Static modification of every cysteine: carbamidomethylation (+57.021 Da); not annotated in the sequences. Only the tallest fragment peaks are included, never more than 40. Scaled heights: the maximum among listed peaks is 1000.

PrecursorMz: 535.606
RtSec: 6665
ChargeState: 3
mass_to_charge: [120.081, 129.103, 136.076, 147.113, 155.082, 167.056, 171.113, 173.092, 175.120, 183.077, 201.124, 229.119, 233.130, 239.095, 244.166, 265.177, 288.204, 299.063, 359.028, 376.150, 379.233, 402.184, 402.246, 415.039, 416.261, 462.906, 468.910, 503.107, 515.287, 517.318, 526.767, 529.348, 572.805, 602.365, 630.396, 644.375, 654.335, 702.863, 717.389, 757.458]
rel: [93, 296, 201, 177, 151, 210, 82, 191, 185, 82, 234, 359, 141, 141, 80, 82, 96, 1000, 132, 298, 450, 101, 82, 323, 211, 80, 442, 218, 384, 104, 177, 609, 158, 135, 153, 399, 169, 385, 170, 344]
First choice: EAPYDPSKDSILNR (prob. 0.99)
Molecular formula: C69H109N19O25; Monoisotopic mass: 1603.7842 Da; Matched intensity: 31%; From protein: Probable V-type proton ATPase subunit F (vha-9, Q23680); Position in protein: 97-110; Measured neutral mass: 1603.796 Da; Order taken from the database: E1-A2, P6-K8, S10-I11, L12-N13
Labelled peaks: Imm-Y 136.076 | a2 173.092 | y1 175.120 | b2-18 183.077 | internal-PYD 376.150 | y3 402.246 | y12^3 468.910 | y9^2 515.287 | y10^2 572.805 | y5 602.365 | y11^2 654.335 | y12^2 702.863 | y6 717.389

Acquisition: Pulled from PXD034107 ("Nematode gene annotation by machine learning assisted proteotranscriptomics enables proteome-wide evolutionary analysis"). The sample comes from Caenorhabditis elegans. Sample conditions: fraction: gel slice 7. The protease here was trypsin. Fragmentation: HCD; instrument: Q Exactive.